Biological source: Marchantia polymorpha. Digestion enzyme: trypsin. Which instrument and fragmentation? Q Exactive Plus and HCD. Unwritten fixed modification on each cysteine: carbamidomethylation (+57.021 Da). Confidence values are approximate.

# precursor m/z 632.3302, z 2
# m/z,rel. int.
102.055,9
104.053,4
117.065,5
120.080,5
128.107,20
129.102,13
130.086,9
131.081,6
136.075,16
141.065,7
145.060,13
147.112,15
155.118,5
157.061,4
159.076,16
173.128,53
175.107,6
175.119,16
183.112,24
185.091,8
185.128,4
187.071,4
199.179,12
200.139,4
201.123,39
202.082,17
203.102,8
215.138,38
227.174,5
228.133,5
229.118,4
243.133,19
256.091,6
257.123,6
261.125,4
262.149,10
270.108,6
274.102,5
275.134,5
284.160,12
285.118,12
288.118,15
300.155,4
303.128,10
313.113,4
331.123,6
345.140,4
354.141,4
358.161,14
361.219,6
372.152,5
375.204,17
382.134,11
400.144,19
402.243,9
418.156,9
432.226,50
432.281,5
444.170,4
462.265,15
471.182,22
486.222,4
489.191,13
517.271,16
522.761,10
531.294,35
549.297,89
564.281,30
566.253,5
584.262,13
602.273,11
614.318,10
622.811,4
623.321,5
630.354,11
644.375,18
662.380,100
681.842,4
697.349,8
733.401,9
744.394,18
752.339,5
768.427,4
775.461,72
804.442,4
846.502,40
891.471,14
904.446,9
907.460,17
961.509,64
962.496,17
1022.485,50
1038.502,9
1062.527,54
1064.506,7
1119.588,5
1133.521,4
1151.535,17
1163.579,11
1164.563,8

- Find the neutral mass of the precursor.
  With 1.00728 as the proton mass, (m/z − 1.00728) × 2 = 1262.646 Da.

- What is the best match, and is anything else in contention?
  SGGTDALLSTVSR [99%]

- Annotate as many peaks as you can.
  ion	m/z
y(1) +R	175.119
y(2) +S	262.149
y(3) +V	361.219
y(4) +T	462.265
y(5) +S	549.297
y(6) +L	662.380
y(7) +L	775.461
y(8) +A	846.502
y(11) +GTD	1119.588
b(2) +SG	145.060
b(3) +G	202.082
b(4) +T	303.128
b(5) +D	418.156
b(6) +A	489.191
b(7) +L	602.273
y(6)-H2O	644.375
b(4)-H2O	285.118
b(5)-H2O	400.144
b(6)-H2O	471.182
b(7)-H2O	584.262
b(8)-H2O	697.349
a(2)	117.065
a(4)	275.134
precursor-H2O++	623.321
int. GTD-H2O	256.091
int. TDA-H2O	270.108
int. GTD	274.102
int. TDA	288.118
int. DAL	300.155
int. GGTD	331.123
int. GTDA	345.140
Probably co-isolated: IEDYNLDNIR [z=2] - b(2) 243.133, b(3) 358.161, y(3) 402.243, y(4) 517.271, y(5) 630.354, y(6) 744.394, y(7) 907.460, y(8) 1022.485, y(9) 1151.535